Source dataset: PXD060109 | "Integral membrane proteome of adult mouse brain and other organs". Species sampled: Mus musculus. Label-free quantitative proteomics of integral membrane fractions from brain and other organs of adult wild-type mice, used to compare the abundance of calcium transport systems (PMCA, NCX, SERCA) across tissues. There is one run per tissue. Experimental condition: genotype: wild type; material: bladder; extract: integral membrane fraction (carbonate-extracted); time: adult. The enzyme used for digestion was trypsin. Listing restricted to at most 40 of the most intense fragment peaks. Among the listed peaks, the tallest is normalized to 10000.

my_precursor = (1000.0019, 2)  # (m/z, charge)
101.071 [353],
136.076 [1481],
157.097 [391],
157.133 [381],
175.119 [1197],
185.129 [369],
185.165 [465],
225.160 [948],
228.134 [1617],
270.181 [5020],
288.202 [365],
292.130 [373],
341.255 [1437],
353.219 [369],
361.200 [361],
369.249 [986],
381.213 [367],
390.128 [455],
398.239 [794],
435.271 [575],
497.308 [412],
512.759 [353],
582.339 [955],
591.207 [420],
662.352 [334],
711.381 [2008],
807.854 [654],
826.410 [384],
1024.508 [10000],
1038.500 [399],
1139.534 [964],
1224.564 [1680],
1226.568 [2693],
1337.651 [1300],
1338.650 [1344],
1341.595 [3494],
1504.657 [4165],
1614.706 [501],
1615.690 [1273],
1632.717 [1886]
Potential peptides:
1. ALYSNILGEE[+57.0215]NTYLWR (confidence 0.35)
2. none of these (confidence 0.65)
Matched peaks:
y1 175.119
y2 361.200
y7 1038.500
y9 1224.564
y10 1337.651
y13^2+ 826.410
b2 185.129
b6 662.352
a2 157.133
immonium Y 136.076
y10 13C 1338.650